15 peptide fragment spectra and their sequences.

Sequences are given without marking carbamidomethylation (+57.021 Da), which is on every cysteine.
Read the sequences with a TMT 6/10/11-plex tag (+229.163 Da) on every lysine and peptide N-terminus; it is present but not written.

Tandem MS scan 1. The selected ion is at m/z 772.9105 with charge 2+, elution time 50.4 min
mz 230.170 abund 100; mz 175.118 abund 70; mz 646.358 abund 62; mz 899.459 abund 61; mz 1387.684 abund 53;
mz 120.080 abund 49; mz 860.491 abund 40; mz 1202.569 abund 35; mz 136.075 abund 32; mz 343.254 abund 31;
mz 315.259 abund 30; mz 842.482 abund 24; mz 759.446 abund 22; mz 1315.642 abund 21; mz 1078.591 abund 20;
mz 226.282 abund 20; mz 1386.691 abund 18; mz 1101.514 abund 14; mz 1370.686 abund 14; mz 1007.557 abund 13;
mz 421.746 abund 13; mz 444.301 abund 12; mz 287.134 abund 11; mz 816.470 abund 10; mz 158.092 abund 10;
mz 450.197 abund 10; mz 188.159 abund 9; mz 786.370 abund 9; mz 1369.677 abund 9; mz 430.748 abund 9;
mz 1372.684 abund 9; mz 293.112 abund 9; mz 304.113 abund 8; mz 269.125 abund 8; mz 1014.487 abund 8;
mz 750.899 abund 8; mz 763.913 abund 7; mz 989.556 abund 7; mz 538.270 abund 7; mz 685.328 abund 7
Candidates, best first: {"LTSDLTFAYER": "near certain"}
Elemental formula: C67[13C]4H110N15[15N]O22
Precursor mass error: -1.3 ppm
Bonds covered: 9 of 10
Observed mass: 1543.806 Da
Peak identities:
- F immonium, 120.080
- Y immonium, 136.075
- y1-NH3, 158.092
- y1, 175.118
- cleaved tag, 230.170
- y2-NH3, 287.134
- YE internal, 293.112
- TSD internal, 304.113
- a1, 315.259
- b1, 343.254
- b2, 444.301
- y3-NH3, 450.197
- b4, 646.358
- y5, 685.328
- b5, 759.446
- y6, 786.370
- b6-H2O, 842.482
- b6, 860.491
- y7, 899.459
- b7-H2O, 989.556
- b7, 1007.557
- y8, 1014.487
- b8, 1078.591
- y9, 1101.514
- y10, 1202.569
- b10, 1370.686

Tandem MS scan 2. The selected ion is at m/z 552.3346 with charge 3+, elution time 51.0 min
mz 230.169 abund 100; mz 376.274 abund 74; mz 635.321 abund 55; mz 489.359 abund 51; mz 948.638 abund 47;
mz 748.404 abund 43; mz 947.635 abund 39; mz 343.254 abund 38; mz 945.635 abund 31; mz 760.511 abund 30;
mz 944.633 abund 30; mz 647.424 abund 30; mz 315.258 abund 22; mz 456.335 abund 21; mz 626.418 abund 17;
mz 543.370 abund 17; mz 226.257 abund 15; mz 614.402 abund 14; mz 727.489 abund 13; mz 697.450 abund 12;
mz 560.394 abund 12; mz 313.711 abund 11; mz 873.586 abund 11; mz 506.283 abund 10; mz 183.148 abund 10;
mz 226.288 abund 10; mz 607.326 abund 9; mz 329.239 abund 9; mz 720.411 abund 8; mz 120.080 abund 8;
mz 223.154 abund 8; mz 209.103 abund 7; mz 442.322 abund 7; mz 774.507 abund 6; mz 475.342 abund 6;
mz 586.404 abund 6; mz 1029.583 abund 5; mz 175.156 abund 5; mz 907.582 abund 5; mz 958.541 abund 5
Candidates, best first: {"FEEIPIAHIK": "near certain"}
Elemental formula: C73[13C]8H129N15[15N]2O19
Precursor mass error: -2.4 ppm
Bonds covered: 7 of 9
Observed mass: 1653.982 Da
Peak identities:
- F immonium, 120.080
- cleaved tag, 230.169
- y3^2+, 313.711
- y1, 376.274
- y2, 489.359
- b2, 506.283
- a3, 607.326
- y3, 626.418
- b3, 635.321
- y4, 697.450
- a4, 720.411
- b4, 748.404
- y6, 907.582
- b6, 958.541
- b7, 1029.583

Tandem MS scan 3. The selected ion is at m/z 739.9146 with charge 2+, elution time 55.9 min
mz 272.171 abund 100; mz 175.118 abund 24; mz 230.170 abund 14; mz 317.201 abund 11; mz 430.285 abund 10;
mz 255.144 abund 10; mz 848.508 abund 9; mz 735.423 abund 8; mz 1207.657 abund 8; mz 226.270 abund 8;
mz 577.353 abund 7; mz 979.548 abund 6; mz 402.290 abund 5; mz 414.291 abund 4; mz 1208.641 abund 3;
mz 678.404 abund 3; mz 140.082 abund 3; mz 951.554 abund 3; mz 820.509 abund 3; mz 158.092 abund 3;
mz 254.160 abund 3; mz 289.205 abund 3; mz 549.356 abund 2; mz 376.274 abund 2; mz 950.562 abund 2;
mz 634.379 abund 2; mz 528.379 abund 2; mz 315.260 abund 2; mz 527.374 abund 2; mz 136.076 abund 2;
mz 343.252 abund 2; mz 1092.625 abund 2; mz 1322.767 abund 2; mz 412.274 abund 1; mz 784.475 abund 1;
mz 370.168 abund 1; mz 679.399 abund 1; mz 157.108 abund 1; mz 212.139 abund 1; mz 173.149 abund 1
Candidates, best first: {"SIFTGLMIDPR": "near certain"}
Elemental formula: C64[13C]4H112N15[15N]O18S
Precursor mass error: -1.3 ppm
Bonds covered: 10 of 10
Observed mass: 1477.815 Da
Peak identities:
- y1-H2O, 157.108
- y1-NH3, 158.092
- y1, 175.118
- cleaved tag, 230.170
- y2-H2O, 254.160
- y2-NH3, 255.144
- y2, 272.171
- a1, 289.205
- b1, 317.201
- y3-NH3, 370.168
- a2, 402.290
- b2-H2O, 412.274
- b2, 430.285
- a3, 549.356
- b3, 577.353
- b4, 678.404
- b5, 735.423
- a6, 820.509
- b6, 848.508
- a7, 951.554
- b7, 979.548
- b8, 1092.625
- b9, 1207.657

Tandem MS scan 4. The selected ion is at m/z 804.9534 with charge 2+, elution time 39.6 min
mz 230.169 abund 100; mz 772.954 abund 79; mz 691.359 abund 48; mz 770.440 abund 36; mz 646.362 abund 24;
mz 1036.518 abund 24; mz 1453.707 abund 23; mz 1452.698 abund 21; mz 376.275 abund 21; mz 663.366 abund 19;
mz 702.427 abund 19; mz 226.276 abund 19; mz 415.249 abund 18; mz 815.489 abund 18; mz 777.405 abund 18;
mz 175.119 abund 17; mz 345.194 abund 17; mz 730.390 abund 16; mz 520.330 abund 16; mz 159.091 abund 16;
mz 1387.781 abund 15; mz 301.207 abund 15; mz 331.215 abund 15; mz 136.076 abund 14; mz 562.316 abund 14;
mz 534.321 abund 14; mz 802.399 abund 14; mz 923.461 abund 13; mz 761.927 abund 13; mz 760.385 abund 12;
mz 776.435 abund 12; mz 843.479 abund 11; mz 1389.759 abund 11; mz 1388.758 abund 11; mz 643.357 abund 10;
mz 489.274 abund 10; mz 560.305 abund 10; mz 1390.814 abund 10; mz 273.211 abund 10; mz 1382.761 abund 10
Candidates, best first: {"DQGLSIM[+15.9949]VSGK": "very likely"}
Elemental formula: C63[13C]8H123N15[15N]2O22S
Precursor mass error: -2.2 ppm
Bonds covered: 6 of 10
Observed mass: 1607.892 Da
Peak identities:
- cleaved tag, 230.169
- b1, 345.194
- y1, 376.275
- y3, 520.330
- b4, 643.357
- b5, 730.390
- prec-CH4SO^2+, 772.954
- b6, 843.479

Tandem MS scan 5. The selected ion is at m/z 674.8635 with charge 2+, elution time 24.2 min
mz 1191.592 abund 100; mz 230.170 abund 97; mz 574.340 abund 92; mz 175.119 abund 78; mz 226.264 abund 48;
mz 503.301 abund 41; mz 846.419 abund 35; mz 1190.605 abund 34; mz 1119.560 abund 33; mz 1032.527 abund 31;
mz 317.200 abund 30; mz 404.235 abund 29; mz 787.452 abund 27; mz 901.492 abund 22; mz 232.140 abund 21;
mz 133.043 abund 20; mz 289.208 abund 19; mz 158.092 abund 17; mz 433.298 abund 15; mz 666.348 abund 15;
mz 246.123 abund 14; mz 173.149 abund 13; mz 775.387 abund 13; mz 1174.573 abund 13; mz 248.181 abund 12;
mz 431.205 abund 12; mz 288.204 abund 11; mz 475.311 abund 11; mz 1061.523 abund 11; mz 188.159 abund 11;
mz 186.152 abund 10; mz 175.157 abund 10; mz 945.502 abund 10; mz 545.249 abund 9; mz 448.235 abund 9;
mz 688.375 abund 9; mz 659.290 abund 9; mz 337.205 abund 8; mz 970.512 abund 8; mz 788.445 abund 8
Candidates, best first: {"SSVAVNNCIR": "near certain"}
Elemental formula: C52[13C]4H98N17[15N]O18S
Precursor mass error: -0.5 ppm
Bonds covered: 8 of 9
Observed mass: 1347.712 Da
Peak identities:
- C(cam) immonium, 133.043
- y1-NH3, 158.092
- y1, 175.119
- cleaved tag, 230.170
- y2, 288.204
- a1, 289.208
- b1, 317.200
- b2, 404.235
- y3-NH3, 431.205
- y3, 448.235
- a3, 475.311
- b3, 503.301
- y4-NH3, 545.249
- b4, 574.340
- y5-NH3, 659.290
- prec-NH3^2+, 666.348
- y6, 775.387
- b6, 787.452
- y7, 846.419
- b7, 901.492
- y8, 945.502
- y9, 1032.527
- b8, 1061.523

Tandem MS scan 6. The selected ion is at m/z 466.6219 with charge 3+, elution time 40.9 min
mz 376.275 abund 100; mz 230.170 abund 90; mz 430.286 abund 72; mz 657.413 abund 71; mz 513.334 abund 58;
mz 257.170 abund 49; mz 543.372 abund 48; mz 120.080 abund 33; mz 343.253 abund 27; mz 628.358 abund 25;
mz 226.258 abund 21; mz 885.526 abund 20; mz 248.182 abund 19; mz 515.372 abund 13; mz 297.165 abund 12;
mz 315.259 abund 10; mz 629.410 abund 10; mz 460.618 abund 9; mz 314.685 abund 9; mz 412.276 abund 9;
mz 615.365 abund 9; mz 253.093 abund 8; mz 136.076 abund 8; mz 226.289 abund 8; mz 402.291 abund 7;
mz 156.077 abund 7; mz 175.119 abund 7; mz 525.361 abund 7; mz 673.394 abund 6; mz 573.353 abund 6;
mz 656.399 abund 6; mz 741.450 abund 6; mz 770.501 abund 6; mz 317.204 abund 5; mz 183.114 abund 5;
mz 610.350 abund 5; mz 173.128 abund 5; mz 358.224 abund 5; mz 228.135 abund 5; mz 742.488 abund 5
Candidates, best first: {"LSLNLDHK": "near certain"}
Elemental formula: C57[13C]8H110N14[15N]2O17
Precursor mass error: -0.4 ppm
Bonds covered: 7 of 7
Observed mass: 1396.844 Da
Peak identities:
- LN internal, 228.135
- cleaved tag, 230.170
- DH internal, 253.093
- y2^2+, 257.170
- y3^2+, 314.685
- a1, 315.259
- b1, 343.253
- y1, 376.275
- a2, 402.291
- b2-H2O, 412.276
- b2, 430.286
- prec-H2O^3+, 460.618
- y2, 513.334
- a3, 515.372
- b3-H2O, 525.361
- b3, 543.372
- y3-H2O, 610.350
- y3, 628.358
- b4, 657.413
- y4, 741.450
- b5, 770.501
- b6, 885.526

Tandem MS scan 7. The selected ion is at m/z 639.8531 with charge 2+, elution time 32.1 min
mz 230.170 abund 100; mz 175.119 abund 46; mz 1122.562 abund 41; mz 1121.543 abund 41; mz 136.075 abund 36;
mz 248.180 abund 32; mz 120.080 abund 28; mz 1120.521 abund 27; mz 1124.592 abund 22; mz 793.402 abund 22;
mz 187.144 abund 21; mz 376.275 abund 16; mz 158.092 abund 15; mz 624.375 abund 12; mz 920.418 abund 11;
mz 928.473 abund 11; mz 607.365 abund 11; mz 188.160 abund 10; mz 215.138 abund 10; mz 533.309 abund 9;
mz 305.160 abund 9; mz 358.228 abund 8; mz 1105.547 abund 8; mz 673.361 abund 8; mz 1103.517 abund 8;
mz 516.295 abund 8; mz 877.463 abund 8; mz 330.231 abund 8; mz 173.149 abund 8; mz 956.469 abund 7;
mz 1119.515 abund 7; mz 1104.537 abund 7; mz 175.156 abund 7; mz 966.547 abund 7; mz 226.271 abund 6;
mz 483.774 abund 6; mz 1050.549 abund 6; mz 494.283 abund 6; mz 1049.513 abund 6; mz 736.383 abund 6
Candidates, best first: {"FVEGTNINR": "very likely"}
Elemental formula: C53[13C]4H92N15[15N]O17
Precursor mass error: -1.1 ppm
Bonds covered: 3 of 8
Observed mass: 1277.692 Da
Peak identities:
- F immonium, 120.080
- y1-NH3, 158.092
- y1, 175.119
- cleaved tag, 230.170
- y4, 516.295
- b6, 877.463

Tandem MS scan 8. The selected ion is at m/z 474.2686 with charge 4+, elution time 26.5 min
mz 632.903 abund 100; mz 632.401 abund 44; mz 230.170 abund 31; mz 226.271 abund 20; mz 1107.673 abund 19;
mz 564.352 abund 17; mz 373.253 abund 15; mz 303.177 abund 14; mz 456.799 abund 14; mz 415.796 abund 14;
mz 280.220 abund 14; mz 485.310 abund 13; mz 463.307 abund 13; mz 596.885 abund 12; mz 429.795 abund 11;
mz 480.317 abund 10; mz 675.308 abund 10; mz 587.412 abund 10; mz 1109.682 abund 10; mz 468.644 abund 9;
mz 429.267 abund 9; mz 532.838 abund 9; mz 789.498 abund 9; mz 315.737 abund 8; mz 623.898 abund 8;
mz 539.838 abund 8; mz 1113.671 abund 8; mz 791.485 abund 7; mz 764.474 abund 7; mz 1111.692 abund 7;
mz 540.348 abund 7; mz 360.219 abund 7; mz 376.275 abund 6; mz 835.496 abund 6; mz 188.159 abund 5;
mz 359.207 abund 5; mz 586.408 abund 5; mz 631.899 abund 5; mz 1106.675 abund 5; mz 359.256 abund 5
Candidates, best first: {"KLPDGHLGAEDQR": "very likely"}
Elemental formula: C76[13C]8H138N22[15N]2O25
Precursor mass error: -1.1 ppm
Bonds covered: 5 of 12
Observed mass: 1893.045 Da
Peak identities:
- cleaved tag, 230.170
- y2, 303.177
- b4^2+, 456.799
- b5^2+, 485.310
- y6, 675.308
- b6, 1106.675

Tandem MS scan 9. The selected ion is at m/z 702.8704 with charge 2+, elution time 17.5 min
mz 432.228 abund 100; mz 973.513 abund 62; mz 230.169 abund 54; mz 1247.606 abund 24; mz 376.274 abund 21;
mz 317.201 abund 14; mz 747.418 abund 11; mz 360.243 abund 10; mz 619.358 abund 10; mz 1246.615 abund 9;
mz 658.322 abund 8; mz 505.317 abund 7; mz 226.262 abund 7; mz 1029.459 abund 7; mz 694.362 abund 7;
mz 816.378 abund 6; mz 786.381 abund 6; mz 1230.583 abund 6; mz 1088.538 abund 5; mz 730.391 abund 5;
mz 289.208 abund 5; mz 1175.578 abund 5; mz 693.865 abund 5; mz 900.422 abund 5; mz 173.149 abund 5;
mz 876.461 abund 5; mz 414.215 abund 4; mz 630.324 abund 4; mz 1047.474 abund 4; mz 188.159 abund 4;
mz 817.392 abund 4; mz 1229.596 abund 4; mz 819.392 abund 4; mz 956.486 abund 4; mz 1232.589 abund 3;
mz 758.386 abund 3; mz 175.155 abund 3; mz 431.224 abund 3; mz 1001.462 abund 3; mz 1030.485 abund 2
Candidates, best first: {"SDPEQNEK": "near certain"}
Elemental formula: C53[13C]8H99N13[15N]2O22
Precursor mass error: -2.5 ppm
Bonds covered: 7 of 7
Observed mass: 1403.726 Da
Peak identities:
- cleaved tag, 230.169
- a1, 289.208
- b1, 317.201
- y1, 376.274
- b2-H2O, 414.215
- b2, 432.228
- y2, 505.317
- y3, 619.358
- a4, 630.324
- b4, 658.322
- prec-H2O^2+, 693.865
- prec-NH3^2+, 694.362
- y4-NH3, 730.391
- y4, 747.418
- a5, 758.386
- b5, 786.381
- y5, 876.461
- b6, 900.422
- y6-NH3, 956.486
- y6, 973.513
- b7, 1029.459
- y7, 1088.538

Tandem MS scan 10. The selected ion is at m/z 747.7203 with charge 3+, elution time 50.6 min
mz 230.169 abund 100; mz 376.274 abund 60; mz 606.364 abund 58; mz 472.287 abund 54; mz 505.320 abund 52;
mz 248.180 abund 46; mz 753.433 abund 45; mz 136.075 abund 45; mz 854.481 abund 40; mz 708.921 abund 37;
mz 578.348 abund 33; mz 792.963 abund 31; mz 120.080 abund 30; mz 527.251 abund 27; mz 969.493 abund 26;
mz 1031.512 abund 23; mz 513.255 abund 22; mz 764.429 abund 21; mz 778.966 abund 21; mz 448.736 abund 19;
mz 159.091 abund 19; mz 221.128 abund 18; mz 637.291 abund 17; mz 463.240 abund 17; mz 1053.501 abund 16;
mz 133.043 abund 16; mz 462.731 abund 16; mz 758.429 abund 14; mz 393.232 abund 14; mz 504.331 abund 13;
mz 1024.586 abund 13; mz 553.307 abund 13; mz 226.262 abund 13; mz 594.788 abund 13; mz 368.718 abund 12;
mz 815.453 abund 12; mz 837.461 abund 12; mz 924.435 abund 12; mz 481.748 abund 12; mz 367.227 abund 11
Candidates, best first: {"LTEGQGSEIQPGDLDPLSR": "very likely"}
Elemental formula: C92[13C]4H158N25[15N]O35
Precursor mass error: -4.3 ppm
Bonds covered: 5 of 18
Observed mass: 2240.139 Da
Peak identities:
- cleaved tag, 230.169
- y4, 472.287
- b5, 758.429
- b6, 815.453
- y9, 969.493
- b8, 1031.512

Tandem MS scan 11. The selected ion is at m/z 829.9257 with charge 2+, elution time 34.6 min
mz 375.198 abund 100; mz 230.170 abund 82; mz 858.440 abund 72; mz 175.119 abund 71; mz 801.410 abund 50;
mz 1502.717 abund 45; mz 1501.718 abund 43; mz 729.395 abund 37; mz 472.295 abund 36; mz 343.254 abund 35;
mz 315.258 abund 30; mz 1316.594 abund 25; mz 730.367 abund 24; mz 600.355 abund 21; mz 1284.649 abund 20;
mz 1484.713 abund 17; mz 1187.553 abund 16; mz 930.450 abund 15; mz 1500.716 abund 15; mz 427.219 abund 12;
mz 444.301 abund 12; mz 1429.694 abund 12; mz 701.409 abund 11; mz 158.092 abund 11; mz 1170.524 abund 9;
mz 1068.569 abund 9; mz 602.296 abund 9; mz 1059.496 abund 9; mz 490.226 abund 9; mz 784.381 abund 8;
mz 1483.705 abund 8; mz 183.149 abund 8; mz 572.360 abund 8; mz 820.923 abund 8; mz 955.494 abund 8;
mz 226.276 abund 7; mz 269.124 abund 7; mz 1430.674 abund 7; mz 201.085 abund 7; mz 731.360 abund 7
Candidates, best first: {"LEQEEPLTDAER": "near certain"}
Elemental formula: C67[13C]4H116N17[15N]O27
Precursor mass error: +0.4 ppm
Bonds covered: 10 of 11
Observed mass: 1657.837 Da
Peak identities:
- y1-NH3, 158.092
- y1, 175.119
- AE internal, 201.085
- cleaved tag, 230.170
- a1, 315.258
- b1, 343.254
- y3, 375.198
- PLTD internal, 427.219
- a2, 444.301
- b2, 472.295
- y4, 490.226
- a3, 572.360
- b3, 600.355
- b4, 729.395
- y7-NH3, 784.381
- y7, 801.410
- prec-H2O^2+, 820.923
- b5, 858.440
- y8, 930.450
- b6, 955.494
- y9, 1059.496
- b7, 1068.569
- y10-NH3, 1170.524
- y10, 1187.553
- b9, 1284.649
- y11, 1316.594

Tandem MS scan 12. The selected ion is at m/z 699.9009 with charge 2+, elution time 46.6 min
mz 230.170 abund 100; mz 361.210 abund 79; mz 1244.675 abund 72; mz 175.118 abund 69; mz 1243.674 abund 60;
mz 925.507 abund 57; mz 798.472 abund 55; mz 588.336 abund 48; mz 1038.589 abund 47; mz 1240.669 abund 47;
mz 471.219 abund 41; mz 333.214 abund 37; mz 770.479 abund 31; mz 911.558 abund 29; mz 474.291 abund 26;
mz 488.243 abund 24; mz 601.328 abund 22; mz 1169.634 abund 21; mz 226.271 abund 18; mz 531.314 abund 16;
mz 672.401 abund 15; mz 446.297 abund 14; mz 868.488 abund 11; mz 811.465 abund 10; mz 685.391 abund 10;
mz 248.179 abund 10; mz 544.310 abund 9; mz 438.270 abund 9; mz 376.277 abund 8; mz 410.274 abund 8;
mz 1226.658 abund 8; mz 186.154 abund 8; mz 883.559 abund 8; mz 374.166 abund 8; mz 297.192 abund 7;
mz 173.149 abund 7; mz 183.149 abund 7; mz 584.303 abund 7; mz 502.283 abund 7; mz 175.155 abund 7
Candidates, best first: {"MIGGPILPSER": "near certain"}
Elemental formula: C59[13C]4H108N15[15N]O17S
Precursor mass error: -2.2 ppm
Bonds covered: 8 of 10
Observed mass: 1397.787 Da
Peak identities:
- y1, 175.118
- cleaved tag, 230.170
- a1, 333.214
- b1, 361.210
- y3-NH3, 374.166
- a2, 446.297
- y4-NH3, 471.219
- b2, 474.291
- y4, 488.243
- b3, 531.314
- y5-NH3, 584.303
- b4, 588.336
- y5, 601.328
- b5, 685.391
- a6, 770.479
- b6, 798.472
- y7, 811.465
- y8, 868.488
- a7, 883.559
- b7, 911.558
- y9, 925.507
- y10, 1038.589

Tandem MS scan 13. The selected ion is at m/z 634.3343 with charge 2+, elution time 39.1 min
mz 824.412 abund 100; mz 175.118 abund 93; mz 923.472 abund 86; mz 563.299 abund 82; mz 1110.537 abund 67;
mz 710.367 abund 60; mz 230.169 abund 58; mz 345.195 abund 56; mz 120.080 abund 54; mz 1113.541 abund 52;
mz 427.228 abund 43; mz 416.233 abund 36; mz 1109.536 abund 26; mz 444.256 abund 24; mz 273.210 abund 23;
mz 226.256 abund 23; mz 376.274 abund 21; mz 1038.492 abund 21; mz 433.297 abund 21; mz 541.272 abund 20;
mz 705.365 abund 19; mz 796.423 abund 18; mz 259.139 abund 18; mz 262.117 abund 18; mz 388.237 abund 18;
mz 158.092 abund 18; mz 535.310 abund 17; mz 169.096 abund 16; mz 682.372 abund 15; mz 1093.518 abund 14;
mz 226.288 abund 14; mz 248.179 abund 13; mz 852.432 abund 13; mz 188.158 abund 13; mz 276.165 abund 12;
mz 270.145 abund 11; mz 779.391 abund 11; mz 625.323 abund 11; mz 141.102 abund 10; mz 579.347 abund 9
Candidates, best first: {"DAFFNPATR": "near certain"}
Elemental formula: C55[13C]4H87N14[15N]O16
Precursor mass error: -1.5 ppm
Bonds covered: 7 of 8
Observed mass: 1266.654 Da
Peak identities:
- F immonium, 120.080
- PA-CO internal, 141.102
- y1-NH3, 158.092
- PA internal, 169.096
- y1, 175.118
- cleaved tag, 230.169
- y2-NH3, 259.139
- FN internal, 262.117
- PAT internal, 270.145
- y2, 276.165
- b1, 345.195
- a2, 388.237
- b2, 416.233
- y4-NH3, 427.228
- y4, 444.256
- a3, 535.310
- y5-NH3, 541.272
- b3, 563.299
- prec-H2O^2+, 625.323
- a4, 682.372
- y6, 705.365
- b4, 710.367
- b5, 824.412
- y7, 852.432
- y8, 923.472

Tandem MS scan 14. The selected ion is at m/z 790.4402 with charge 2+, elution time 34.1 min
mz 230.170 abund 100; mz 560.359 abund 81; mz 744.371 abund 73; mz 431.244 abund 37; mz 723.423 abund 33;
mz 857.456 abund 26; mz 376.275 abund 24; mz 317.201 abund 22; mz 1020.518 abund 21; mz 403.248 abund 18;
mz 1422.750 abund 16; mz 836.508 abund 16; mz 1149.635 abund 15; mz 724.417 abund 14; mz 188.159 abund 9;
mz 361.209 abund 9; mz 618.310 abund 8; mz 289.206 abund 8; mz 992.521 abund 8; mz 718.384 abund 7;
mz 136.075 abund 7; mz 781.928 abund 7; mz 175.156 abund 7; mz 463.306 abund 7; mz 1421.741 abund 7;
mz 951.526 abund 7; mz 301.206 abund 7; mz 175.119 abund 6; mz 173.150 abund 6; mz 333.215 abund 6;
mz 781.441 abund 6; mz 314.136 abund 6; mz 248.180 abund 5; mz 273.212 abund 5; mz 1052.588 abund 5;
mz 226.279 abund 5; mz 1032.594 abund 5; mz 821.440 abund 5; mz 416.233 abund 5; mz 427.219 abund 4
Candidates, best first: {"SNPTDIYPSK": "near certain"}
Elemental formula: C65[13C]8H116N14[15N]2O22
Precursor mass error: -0.0 ppm
Bonds covered: 9 of 9
Observed mass: 1578.866 Da
Peak identities:
- Y immonium, 136.075
- cleaved tag, 230.170
- a1, 289.206
- PTD internal, 314.136
- b1, 317.201
- y1, 376.275
- a2, 403.248
- PTDI internal, 427.219
- b2, 431.244
- y2, 463.306
- y3, 560.359
- y4, 723.423
- b5, 744.371
- prec-H2O^2+, 781.441
- prec-NH3^2+, 781.928
- y5, 836.508
- b6, 857.456
- y6, 951.526
- a7, 992.521
- b7, 1020.518
- y7, 1052.588
- y8, 1149.635

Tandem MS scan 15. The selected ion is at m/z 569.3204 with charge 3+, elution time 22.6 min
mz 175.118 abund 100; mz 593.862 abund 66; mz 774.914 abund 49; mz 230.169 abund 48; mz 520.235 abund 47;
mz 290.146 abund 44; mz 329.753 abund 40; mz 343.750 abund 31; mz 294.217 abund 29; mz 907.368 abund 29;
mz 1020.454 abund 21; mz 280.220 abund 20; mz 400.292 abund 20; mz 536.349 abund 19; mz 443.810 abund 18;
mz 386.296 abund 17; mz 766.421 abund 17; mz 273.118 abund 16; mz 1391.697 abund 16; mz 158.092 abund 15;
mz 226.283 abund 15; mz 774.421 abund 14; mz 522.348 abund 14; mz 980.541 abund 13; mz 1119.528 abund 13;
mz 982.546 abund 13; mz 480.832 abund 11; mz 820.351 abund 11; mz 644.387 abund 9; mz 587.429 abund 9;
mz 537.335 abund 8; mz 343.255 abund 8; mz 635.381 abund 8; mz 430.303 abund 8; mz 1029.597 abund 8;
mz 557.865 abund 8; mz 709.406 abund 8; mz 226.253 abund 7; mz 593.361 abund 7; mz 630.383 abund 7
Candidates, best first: {"KVLSGQDTEDR": "near certain"}
Elemental formula: C66[13C]8H126N18[15N]2O25
Precursor mass error: -1.1 ppm
Bonds covered: 9 of 10
Observed mass: 1704.939 Da
Peak identities:
- y1-NH3, 158.092
- y1, 175.118
- cleaved tag, 230.169
- y2-NH3, 273.118
- y2, 290.146
- b1^2+, 294.217
- b2^2+, 343.750
- b3^2+, 400.292
- b4^2+, 443.810
- y4, 520.235
- b6^2+, 536.349
- b1, 587.429
- b7^2+, 593.862
- b8-H2O^2+, 635.381
- b8^2+, 644.387
- b10^2+, 766.421
- y7, 820.351
- y8, 907.368
- y9, 1020.454
- y10, 1119.528

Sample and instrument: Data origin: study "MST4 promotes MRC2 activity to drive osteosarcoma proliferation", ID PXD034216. The sample was obtained from Homo sapiens. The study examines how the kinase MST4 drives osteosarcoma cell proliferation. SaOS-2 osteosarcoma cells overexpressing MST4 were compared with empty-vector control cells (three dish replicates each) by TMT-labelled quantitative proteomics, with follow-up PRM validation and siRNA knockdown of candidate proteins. Cell pellets lysed in SDT buffer, FASP trypsin digestion, TMT 6-plex labelling, high-pH reverse-phase fractionation, nanoLC C18 separation, Orbitrap data-dependent top10 HCD acquisition in positive mode. Recorded for this sample: strain: SaOS-2; material: osteosarcoma cells; tmt mix: MST4 overexpression and empty vector control, three replicates each. The digest was prepared with trypsin. The instrument was Orbitrap Fusion, and the fragmentation method was HCD.